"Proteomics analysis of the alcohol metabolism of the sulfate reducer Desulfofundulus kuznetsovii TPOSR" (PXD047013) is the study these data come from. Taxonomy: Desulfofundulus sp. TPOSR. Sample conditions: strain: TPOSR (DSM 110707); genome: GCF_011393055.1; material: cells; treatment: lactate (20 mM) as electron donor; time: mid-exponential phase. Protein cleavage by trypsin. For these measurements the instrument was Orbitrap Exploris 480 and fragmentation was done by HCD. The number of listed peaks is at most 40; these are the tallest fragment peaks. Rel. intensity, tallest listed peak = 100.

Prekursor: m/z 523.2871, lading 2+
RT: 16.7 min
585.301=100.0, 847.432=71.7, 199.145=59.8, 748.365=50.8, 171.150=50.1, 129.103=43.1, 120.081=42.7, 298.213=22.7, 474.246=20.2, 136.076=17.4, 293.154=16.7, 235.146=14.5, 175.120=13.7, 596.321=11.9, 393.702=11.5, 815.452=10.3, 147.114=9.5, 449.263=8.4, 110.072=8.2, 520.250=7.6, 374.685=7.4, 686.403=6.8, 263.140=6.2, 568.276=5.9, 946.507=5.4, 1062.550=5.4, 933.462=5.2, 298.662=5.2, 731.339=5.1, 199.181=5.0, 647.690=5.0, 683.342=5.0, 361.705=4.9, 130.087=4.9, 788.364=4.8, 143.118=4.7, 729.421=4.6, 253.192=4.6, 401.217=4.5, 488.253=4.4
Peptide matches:
- VVVYPSPER, fairly high, 90%
PTMs: none
Elemental formula: C48H76N12O14
Explained intensity: 66%
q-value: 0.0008
Neutral mass: 1044.560 Da
Annotated peaks:
585.301=100.0 y5, 847.432=71.7 y7, 199.145=59.8 b2, 748.365=50.8 y6, 171.150=50.1 a2, 129.103=43.1 ?, 120.081=42.7 ?, 298.213=22.7 b3, 474.246=20.2 ?, 136.076=17.4 immonium Y, 293.154=16.7 y5 2+, 235.146=14.5 internal VY-CO, 175.120=13.7 y1, 596.321=11.9 ?, 393.702=11.5 ?, 815.452=10.3 ?, 147.114=9.5 ?, 449.263=8.4 ?, 110.072=8.2 ?, 520.250=7.6 ?, 374.685=7.4 y6 2+, 686.403=6.8 ?, 263.140=6.2 internal VY, 568.276=5.9 y5-NH3, 946.507=5.4 y8, 1062.550=5.4 ?, 933.462=5.2 ?, 298.662=5.2 ?, 731.339=5.1 y6-NH3, 199.181=5.0 ?, 647.690=5.0 ?, 683.342=5.0 ?, 361.705=4.9 ?, 130.087=4.9 ?, 788.364=4.8 ?, 143.118=4.7 ?, 729.421=4.6 ?, 253.192=4.6 ?, 401.217=4.5 y3, 488.253=4.4 y4